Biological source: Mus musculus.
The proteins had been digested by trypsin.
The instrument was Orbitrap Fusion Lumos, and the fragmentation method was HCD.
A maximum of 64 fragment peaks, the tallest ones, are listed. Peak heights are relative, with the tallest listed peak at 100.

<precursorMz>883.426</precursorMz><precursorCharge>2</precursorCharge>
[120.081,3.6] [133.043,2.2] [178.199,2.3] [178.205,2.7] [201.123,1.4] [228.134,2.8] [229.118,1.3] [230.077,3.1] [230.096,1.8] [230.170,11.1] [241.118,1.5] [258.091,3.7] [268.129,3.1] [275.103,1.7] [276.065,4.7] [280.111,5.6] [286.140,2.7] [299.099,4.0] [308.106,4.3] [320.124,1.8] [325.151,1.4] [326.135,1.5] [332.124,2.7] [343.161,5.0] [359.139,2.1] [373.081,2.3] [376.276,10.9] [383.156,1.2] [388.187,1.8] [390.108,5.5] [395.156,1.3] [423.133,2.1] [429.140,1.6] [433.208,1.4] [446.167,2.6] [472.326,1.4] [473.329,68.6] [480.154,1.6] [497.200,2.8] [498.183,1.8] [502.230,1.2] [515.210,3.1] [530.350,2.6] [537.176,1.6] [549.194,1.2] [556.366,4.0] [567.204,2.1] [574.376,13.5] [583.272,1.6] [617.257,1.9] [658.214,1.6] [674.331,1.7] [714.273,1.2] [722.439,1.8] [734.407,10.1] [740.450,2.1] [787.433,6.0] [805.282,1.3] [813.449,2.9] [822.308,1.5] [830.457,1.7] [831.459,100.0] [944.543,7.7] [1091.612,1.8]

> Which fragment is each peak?
y1 376.276; y2 473.329; y3 574.376; y4 734.407; y5 831.459; y6 944.543; y7 1091.612; b3 286.140; b5 515.210; b7 822.308; y3-H2O 556.366; y5-H2O 813.449; b3-H2O 268.129; b4-NH3 383.156; b5-H2O 497.200; b5-NH3 498.183; b6-NH3 658.214; b7-NH3 805.282; int(DL-CO) 201.123; int(LN) 228.134; int(DL) 229.118; int(ND) 230.077; int(PC[Carbamidomethyl]-CO) 230.096; int(PC[Carbamidomethyl]) 258.091; int(DC[Carbamidomethyl]) 276.065; int(C[Carbamidomethyl]F-CO) 280.111; int(C[Carbamidomethyl]F) 308.106; int(DLN) 343.161; int(PC[Carbamidomethyl]T) 359.139; int(NDC[Carbamidomethyl]) 390.108; int(DC[Carbamidomethyl]F) 423.133; int(NDC[Carbamidomethyl]F) 537.176; imm. F 120.081; imm. C(cam) 133.043; tag ion 230.170

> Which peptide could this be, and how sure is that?
GDLNDC[Carbamidomethyl]FIPC[Carbamidomethyl]TPK[TMT6plex]
Confidence in the match: high, 99%

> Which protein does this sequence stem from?
C-1-tetrahydrofolate synthase, cytoplasmic (Mthfd1, Q922D8), residues 138 to 150.

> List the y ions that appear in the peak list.
y1, y2, y3, y4, y5, y6 and y7.